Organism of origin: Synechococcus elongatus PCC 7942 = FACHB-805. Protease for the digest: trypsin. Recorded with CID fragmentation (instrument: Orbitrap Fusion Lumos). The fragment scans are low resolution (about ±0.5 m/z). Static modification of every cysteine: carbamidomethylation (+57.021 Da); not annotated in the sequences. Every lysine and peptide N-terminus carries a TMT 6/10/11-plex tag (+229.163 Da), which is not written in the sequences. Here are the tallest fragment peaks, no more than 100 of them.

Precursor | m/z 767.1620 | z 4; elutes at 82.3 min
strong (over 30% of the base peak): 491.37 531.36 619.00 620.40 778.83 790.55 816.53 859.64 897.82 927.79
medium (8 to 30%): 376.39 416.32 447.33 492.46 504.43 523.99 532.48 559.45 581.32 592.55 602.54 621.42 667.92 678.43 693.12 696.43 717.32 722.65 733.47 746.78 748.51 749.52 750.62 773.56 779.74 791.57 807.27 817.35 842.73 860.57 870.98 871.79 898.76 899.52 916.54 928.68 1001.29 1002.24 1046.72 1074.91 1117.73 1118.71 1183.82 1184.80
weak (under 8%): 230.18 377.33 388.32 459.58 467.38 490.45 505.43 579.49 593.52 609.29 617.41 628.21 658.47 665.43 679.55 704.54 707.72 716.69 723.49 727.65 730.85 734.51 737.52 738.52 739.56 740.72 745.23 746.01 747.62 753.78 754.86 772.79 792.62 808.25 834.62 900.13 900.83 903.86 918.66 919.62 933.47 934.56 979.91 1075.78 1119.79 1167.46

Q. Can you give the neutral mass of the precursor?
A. Computed: 3064.619 Da. Method: (m/z − 1.00728) × 4.

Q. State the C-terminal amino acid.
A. K = lysine.

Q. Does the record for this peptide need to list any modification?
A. None to report.

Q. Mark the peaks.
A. 376.39 is y1 | 377.33 is y1 isotope | 491.37 is y2 | 492.46 is y2 isotope | 581.32 is b13+++ | 619.00 is b14+++ | 620.40 is y3 | 621.42 is y3 isotope | 667.92 is b15+++ | 693.12 is b10++ | 733.47 is y4 | 734.51 is y4 isotope | 778.83 is b18+++ | 790.55 is y5 | 791.57 is y5 isotope | 816.53 is b19+++ | 870.98 is b13++ | 897.82 is b21+++ | 927.79 is b14++ | 1001.29 is b15++

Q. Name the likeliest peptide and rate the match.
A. SPIHHVEQLNCPVIFFQGLEDK
Assignment confidence: 0.99
Other contenders: none in contention

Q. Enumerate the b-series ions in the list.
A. b10, b13, b14, b15, b18, b19 and b21.

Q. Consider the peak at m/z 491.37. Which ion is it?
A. Ion y2 is the peak at m/z 491.37: the last 2 residues (DK), charge 1+.